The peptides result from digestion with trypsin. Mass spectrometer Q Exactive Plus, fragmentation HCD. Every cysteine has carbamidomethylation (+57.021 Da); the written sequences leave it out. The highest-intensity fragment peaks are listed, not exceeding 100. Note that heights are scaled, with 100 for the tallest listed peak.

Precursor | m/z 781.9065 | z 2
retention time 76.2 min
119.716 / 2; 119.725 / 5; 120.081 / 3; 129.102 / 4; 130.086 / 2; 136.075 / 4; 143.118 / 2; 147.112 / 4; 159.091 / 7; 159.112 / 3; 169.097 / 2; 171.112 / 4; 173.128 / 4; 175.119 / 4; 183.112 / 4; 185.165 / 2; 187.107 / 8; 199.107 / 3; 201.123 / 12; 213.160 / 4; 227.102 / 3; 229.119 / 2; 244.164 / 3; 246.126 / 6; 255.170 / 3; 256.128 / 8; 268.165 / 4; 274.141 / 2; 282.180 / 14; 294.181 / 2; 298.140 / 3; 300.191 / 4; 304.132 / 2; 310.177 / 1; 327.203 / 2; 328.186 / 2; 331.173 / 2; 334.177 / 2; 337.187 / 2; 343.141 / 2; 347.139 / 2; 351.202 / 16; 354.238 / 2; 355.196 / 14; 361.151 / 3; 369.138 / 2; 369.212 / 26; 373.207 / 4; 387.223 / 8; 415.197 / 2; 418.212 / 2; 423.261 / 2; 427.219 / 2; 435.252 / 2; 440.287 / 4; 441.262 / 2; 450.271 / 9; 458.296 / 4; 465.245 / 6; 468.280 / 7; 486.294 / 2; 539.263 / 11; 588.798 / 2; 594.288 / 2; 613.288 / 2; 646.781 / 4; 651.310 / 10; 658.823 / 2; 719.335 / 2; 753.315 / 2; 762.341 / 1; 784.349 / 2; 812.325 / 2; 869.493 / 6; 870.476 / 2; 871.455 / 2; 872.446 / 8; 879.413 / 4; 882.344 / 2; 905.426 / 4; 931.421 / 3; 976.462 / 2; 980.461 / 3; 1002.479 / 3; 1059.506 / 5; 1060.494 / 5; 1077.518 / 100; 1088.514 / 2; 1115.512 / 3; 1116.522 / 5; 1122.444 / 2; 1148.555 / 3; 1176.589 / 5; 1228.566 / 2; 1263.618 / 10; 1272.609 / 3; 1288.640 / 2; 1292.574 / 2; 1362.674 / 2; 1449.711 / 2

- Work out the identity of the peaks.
  - F immonium, 120.081
- y1-H2O, 129.102
- y1-NH3, 130.086
- y1, 147.112
- internal-SV-CO, 159.112
- internal-SV-H2O, 169.097
- internal-PT-CO, 171.112
- a2, 173.128
- b2-H2O, 183.112
- internal-SV, 187.107
- internal-PT, 199.107
- b2, 201.123
- internal-SVS-H2O, 256.128
- internal-SVS, 274.141
- b3-H2O, 282.180
- y2, 294.181
- b3, 300.191
- b4-H2O, 369.212
- internal-SVSV, 373.207
- b4, 387.223
- internal-PTVE, 427.219
- a5, 458.296
- y4, 465.245
- b5-H2O, 468.280
- b5, 486.294
- y10++, 539.263
- y11++, 588.798
- y5, 594.288
- y6, 651.310
- y7-H2O, 762.341
- y8, 879.413
- y9, 980.461
- y10-H2O, 1059.506
- y10-NH3, 1060.494
- y10, 1077.518
- y11, 1176.589
- y12, 1263.618
- y13, 1362.674
- y14, 1449.711

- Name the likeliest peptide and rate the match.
  ISVSVPTVEGEGNFK
P(correct): 98%
Competing matches: none found
Likely co-fragmented peptide: DLWATASVNEDSVR, charge 2, m/z 781.88; its peaks: y1 175.119, b2 229.119, b3 415.197, y8 905.426, y9 976.462, y11 1148.555